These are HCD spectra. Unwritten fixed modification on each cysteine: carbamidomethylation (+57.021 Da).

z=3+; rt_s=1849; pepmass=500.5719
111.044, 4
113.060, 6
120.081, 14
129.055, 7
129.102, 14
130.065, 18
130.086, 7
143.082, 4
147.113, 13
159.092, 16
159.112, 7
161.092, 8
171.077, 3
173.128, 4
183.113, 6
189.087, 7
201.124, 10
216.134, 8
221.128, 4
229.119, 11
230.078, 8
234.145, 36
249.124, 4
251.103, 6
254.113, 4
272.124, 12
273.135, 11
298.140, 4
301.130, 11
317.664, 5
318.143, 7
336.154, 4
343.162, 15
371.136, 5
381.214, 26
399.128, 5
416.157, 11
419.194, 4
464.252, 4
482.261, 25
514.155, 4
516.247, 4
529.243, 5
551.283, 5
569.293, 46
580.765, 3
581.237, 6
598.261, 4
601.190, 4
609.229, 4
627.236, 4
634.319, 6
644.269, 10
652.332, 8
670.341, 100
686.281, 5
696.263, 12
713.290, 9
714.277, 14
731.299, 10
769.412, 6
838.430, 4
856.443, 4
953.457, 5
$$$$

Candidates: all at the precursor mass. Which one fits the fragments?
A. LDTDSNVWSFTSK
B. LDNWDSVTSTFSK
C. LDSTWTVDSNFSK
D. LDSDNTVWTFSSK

The peptide is LDNWDSVTSTFSK (B). Matches among the b and y ions: 5 for A, 13 for B, 4 for C and 5 for D.

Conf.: 0.99
Fragment ions: 147.113 y1 | 234.145 y2 | 381.214 y3 | 482.261 y4 | 569.293 y5 | 670.341 y6 | 769.412 y7 | 856.443 y8 | 229.119 b2 | 343.162 b3 | 529.243 b4 | 644.269 b5 | 731.299 b6 | 129.102 y1-18 | 130.086 y1-17 | 216.134 y2-18 | 464.252 y4-18 | 551.283 y5-18 | 652.332 y6-18 | 838.430 y8-18 | 953.457 y9-18 | 627.236 b5-17 | 713.290 b6-18 | 714.277 b6-17 | 201.124 a2 | 161.092 internal TS-28 | 171.077 internal TS-18 | 189.087 internal TS | 221.128 internal TF-28 | 230.078 internal DN | 249.124 internal TF | 273.135 internal NW-28 | 301.130 internal NW | 318.143 internal STF-18 | 336.154 internal STF | 416.157 internal DNW | 120.081 immonium F | 159.092 immonium W